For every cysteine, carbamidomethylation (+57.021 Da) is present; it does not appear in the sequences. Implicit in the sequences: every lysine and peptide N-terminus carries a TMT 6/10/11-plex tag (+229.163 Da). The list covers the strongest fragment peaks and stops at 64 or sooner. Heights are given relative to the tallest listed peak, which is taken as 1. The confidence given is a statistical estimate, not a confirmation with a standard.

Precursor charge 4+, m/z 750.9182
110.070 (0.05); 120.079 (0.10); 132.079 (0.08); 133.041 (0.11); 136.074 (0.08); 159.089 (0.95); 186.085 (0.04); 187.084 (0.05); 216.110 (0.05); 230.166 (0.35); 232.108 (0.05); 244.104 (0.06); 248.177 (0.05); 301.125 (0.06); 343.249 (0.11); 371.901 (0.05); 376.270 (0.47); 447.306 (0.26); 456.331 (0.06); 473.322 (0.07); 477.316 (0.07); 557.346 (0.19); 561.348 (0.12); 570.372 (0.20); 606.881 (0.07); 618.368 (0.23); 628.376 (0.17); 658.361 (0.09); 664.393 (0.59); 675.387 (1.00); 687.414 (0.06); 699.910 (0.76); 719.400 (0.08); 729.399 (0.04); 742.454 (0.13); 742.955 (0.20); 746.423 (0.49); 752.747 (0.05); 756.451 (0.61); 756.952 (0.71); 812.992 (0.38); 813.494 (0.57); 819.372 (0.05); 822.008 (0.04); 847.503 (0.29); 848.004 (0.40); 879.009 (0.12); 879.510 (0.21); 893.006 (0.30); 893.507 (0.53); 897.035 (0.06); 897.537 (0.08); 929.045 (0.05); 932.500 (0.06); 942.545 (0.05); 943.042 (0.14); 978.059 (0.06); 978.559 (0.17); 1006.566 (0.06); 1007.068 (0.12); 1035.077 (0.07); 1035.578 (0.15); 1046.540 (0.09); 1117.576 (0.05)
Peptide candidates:
1) LLGDQKVDAILCVAGGWAGGNAK, probability 0.99
PTMs: only the fixed ones; Chemical formula: C125[13C]12H225N32[15N]3O37S; Calculated monoisotopic mass: 2999.6835 Da; Explained intensity: 77%; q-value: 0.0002; From protein: Dihydropteridine reductase (Qdpr, Q8BVI4); Location: 71-93; Taxon: Mus musculus; Measured neutral mass: 2999.644 Da; Residues whose order the peaks leave open: G3-D4, Q5-K6
Labelled peaks: 376.270 is y(1); 447.306 is y(2); 561.348 is y(3); 618.368 is y(4); 675.387 is y(5); 746.423 is y(6); 932.500 is y(7); 1046.540 is y(9); 1117.576 is y(10); 343.249 is b(1); 456.331 is b(2); 628.376 is b(4); 557.346 is b(6)++; 606.881 is b(7)++; 664.393 is b(8)++; 699.910 is b(9)++; 756.451 is b(10)++; 812.992 is b(11)++; 893.006 is b(12)++; 942.545 is b(13)++; 978.059 is b(14)++; 1006.566 is b(15)++; 1035.077 is b(16)++; 658.361 is y(5)-NH3; 729.399 is y(6)-NH3; 186.085 is int NA; 216.110 is int GW-CO; 244.104 is int GW; 301.125 is int GGW; 133.041 is immonium C(cam); 159.089 is immonium W; 230.166 is cleaved tag; 756.952 is b(10)++ iso1; 813.494 is b(11)++ iso1; 893.507 is b(12)++ iso1; 1007.068 is b(15)++ iso1; 1035.578 is b(16)++ iso1

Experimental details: This sample is of Mus musculus origin. Recorded for this sample: run type: fraction series; material: striatum; mixed conditions: vehicle + L-dopa and sitagliptin + L-dopa; fraction: fraction 11. Proteins were digested with trypsin. Run on Orbitrap Exploris 240, fragmented with HCD.